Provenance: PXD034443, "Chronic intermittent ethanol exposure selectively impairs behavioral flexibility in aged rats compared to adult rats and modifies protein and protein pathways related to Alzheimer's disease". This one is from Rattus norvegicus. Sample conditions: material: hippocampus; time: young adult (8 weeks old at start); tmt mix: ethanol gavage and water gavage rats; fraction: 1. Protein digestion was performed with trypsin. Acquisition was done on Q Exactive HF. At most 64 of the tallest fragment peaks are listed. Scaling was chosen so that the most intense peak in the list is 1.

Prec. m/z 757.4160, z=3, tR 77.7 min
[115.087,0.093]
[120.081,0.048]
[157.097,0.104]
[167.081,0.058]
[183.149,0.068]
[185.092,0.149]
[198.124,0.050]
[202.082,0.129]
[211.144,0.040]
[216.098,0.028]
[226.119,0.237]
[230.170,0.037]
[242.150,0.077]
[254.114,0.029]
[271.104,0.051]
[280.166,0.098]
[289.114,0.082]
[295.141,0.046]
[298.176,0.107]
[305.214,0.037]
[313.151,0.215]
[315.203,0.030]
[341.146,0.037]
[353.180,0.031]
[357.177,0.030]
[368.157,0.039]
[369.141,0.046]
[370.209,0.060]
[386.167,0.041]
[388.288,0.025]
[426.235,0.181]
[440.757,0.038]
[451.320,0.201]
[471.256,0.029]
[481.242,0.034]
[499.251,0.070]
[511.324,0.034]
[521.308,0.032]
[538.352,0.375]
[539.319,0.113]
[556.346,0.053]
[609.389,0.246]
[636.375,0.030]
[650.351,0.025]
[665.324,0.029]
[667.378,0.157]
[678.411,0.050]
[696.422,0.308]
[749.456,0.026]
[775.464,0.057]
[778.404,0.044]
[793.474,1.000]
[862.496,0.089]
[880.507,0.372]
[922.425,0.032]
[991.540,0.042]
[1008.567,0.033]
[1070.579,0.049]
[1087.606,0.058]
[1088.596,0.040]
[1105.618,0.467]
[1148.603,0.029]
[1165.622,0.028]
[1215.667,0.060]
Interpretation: SNSPLPSIQLQPQSPSASK[TMTpro], probability 0.99
Share of listed intensity explained: 91%
Bond coverage: 12 of 18
Precursor neutral mass: 2269.226 Da
Residues whose order the peaks leave open: S1-N2, P6-Q11
Fragment assignments: 793.474 (y5), 1105.618 (y8), 538.352 (y2), 880.507 (y6), 696.422 (y4), 609.389 (y3), 226.119 (int(QP)), 313.151 (int(PQS)), 451.320 (y1), 426.235 (int(PSIQ)), 667.378 (int(PSIQLQ)), 185.092 (int(SP)), 202.082 (b2), 539.319 (int(PSIQL)), 298.176 (int(SPL)), 157.097 (int(SP-28)), 280.166 (int(SPL-18)), 862.496 (y6-18), 289.114 (b3), 242.150 (int(IQ)), 499.251 (b5), 183.149 (int(PL-28)), 370.209 (int(QLQ)), 1215.667 (y9-18), 167.081 (int(SP-18)), 1087.606 (y8-18), 775.464 (y5-18), 271.104 (b3-18), 678.411 (y4-18), 198.124 (int(QP-28)), 295.141 (int(PQS-18)), 369.141 (b4-17), 778.404 (b8-18), 991.540 (y7-17), 386.167 (b4), 1088.596 (y8-17), 211.144 (int(PL)), 368.157 (b4-18), 440.757 (y6^2), 305.214 (whole tag), 481.242 (b5-18), 1008.567 (y7), 636.375 (int(PLPSIQ)), 471.256 (a5), 665.324 (b7-18), 1148.603 (b11-17), 216.098 (int(QS)), 1165.622 (b11)